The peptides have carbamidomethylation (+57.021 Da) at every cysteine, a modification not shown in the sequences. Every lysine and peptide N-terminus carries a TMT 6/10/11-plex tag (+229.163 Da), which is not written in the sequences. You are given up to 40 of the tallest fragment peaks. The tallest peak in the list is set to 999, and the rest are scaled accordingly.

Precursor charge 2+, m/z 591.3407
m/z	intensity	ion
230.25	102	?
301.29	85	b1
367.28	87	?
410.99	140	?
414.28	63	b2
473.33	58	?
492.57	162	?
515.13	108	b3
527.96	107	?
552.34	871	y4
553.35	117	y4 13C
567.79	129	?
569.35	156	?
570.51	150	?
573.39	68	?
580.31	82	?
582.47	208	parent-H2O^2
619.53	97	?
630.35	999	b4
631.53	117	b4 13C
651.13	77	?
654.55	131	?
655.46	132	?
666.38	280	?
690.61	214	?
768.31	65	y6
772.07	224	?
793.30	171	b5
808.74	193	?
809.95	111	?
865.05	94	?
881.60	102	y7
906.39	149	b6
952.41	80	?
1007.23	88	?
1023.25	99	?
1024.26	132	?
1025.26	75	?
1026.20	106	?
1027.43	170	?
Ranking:
#1 ALTDYITR (0.99)
PTMs: only the fixed ones | Calculated monoisotopic mass: 1180.6655 Da | Precursor mass error: +1.2 ppm | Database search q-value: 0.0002 | Protein match: A-kinase anchor protein 9 (AKAP9, Q99996) | Residues: 3875-3882 | Species: Homo sapiens | Order taken from the database: T7-R8

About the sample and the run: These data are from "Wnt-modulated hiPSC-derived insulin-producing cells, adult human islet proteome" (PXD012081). The sample derives from Homo sapiens. Experimental condition: run type: fraction series; material: hiPSC-derived pancreatic endocrine cells and adult pancreatic islets (mixed in TMT pool); extract: basic pH reversed-phase peptide fraction. The peptides result from digestion with trypsin. Spectra from Orbitrap Fusion, fragmentation method CID. Expect fragment mass errors of up to 0.5 m/z.